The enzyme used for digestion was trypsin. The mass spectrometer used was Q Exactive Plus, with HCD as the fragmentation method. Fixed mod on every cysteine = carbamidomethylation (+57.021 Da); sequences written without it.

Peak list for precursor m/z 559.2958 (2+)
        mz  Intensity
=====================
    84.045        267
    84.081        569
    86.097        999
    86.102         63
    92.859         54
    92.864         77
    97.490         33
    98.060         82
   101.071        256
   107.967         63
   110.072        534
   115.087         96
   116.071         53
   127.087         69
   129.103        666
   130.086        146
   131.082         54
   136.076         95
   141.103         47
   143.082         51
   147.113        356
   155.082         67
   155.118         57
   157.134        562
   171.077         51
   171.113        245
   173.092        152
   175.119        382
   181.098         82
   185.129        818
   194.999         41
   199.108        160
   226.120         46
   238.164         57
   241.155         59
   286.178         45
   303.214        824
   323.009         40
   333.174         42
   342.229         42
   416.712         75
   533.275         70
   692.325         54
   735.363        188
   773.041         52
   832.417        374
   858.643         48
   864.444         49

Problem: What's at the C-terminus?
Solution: It is arginine (R).

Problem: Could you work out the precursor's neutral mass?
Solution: It is 1116.577 Da, since (m/z − 1.00728) × 2 gives that value.

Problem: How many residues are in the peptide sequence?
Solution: Residue count: 10.

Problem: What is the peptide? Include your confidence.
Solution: LATPTTDDKR (secure)

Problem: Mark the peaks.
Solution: 175.12 is y1, 303.21 is y2, 735.36 is y6, 832.42 is y7, 416.71 is y7(2+), 185.13 is b2, 286.18 is b3, 157.13 is a2, 155.08 is AT-H2O internal, 171.11 is TP-CO internal, 173.09 is AT internal, 181.10 is TP-H2O internal, 199.11 is TP internal, 84.08 is immonium K-NH3, 86.10 is immonium L/I